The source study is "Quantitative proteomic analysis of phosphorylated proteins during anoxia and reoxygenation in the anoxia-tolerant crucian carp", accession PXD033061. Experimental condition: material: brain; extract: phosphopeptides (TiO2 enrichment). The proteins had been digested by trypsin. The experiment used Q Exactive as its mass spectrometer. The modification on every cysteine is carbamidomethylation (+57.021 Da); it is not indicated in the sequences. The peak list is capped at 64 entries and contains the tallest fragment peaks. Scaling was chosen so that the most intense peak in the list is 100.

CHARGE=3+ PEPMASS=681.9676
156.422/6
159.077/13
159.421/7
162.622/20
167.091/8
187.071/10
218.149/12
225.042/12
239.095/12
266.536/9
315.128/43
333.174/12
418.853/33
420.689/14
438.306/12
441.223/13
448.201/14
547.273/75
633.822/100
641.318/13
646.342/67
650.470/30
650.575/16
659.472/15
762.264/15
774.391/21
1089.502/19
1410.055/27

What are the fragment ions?
218.149: y2 +AK, 333.174: y3 +D, 167.091: y3++, 448.201: y4 +D, 547.273: y5 +V, 646.342: y6 +V, 774.391: y7 +Q, 1089.502: y10 +DAE, 187.071: b2 +GE, 315.128: b3 +Q, 641.318: b6 +VLN, 159.077: a2

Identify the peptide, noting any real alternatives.
GEQVLNFS[Phospho]DAEQVVDDAK, 0.99

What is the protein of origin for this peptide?
Microspherule protein 1 (LOC113054902, A0A6P6KW17, Carassius auratus), residues 287 to 304 (other genes whose proteins hold it: 1).

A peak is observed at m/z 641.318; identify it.
For m/z 641.318, the assignment is b6: the first 6 residues (GEQVLN), charge 1+.